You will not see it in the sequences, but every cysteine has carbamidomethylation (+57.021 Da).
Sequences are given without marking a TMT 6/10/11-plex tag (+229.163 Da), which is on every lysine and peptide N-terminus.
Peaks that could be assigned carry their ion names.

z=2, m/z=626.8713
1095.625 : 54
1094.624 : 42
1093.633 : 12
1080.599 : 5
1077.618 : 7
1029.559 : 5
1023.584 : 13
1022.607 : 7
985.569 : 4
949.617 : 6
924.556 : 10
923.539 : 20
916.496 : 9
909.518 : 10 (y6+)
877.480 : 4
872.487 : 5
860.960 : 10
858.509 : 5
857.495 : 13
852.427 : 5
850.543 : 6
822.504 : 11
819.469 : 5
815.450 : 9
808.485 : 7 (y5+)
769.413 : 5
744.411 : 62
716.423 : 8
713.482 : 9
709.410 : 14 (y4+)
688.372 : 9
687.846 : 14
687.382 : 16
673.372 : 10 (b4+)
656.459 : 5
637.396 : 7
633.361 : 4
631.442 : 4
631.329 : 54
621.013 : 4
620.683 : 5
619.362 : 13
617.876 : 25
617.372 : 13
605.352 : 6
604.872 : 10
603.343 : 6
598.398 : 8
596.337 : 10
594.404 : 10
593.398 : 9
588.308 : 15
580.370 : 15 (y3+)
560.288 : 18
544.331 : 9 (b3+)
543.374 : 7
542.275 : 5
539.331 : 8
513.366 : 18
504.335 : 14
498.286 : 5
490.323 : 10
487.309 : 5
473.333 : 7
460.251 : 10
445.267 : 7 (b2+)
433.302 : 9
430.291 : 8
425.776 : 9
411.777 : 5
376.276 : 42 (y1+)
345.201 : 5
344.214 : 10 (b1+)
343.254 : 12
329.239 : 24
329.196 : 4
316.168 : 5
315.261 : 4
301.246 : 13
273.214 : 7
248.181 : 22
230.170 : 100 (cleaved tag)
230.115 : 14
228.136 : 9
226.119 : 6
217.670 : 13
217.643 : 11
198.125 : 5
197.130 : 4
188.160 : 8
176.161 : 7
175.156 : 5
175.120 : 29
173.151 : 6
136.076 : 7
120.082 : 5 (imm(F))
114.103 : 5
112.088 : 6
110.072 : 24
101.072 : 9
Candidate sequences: {"NTVQ[+0.9840]GFK": 0.60, "other": 0.40}

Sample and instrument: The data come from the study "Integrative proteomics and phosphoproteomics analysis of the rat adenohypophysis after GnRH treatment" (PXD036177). The analysed material came from Rattus norvegicus. The sample: material: adenohypophysis; multiplexed conditions: negative control and GnRH (gonadorelin) treated. Digestion of the proteins employed trypsin. Recorded with HCD fragmentation (instrument: Q Exactive HF).